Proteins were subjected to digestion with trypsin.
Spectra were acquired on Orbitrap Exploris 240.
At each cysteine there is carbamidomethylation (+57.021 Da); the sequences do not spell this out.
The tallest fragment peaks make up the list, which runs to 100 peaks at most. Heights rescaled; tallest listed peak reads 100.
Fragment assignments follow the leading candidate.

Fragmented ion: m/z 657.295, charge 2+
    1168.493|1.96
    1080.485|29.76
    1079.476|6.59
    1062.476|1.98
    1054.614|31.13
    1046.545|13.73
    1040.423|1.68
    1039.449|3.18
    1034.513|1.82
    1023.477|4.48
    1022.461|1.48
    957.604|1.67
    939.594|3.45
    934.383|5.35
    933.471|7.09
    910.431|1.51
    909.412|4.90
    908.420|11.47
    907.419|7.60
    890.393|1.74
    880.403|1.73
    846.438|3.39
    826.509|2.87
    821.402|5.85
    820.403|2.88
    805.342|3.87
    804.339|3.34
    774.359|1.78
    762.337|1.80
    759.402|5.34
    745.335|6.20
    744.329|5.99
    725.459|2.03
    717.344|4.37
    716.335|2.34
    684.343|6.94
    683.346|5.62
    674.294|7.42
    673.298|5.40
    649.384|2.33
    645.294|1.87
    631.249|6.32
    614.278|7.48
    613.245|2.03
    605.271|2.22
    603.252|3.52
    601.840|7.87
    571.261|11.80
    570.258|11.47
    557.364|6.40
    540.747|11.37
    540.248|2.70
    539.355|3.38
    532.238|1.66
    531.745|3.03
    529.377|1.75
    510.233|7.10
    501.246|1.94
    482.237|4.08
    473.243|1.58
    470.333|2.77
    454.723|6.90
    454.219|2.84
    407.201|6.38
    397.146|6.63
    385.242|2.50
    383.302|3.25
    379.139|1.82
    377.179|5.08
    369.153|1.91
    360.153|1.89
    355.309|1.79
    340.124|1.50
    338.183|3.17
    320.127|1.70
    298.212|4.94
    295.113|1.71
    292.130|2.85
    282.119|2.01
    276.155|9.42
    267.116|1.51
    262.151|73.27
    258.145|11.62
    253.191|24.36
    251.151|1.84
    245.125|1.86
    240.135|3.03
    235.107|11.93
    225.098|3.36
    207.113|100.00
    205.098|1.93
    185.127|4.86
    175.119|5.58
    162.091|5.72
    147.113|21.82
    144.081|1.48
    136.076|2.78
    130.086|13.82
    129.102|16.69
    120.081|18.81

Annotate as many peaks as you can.
147.113 y1+
276.155 y2+
407.201 y3+
570.258 y4+
683.346 y5+
820.403 y6+
907.419 y7+
454.219 y7++
1022.461 y8+
1079.476 y9+
540.248 y9++
235.107 b2+
292.130 b3+
631.249 b6+
744.329 b7+
129.102 y1-H2O+
130.086 y1-NH3+
258.145 y2-H2O+
890.393 y7-NH3+
605.271 y10-NH3++
613.245 b6-H2O+
207.113 a2+
603.252 a6+
716.335 a7+
338.183 internal-SHI
340.124 internal-DSH
397.146 internal-GDSH
501.246 internal-SHIY
120.081 imm. F
136.076 imm. Y

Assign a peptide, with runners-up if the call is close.
SFGDSHIYMEK [0.99]

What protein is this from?
Biotin carboxylase (lpg2664, Q5ZS55, Legionella pneumophila), residues 190 to 200.

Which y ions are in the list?
y1, y2, y3, y4, y5, y6, y7, y8 and y9.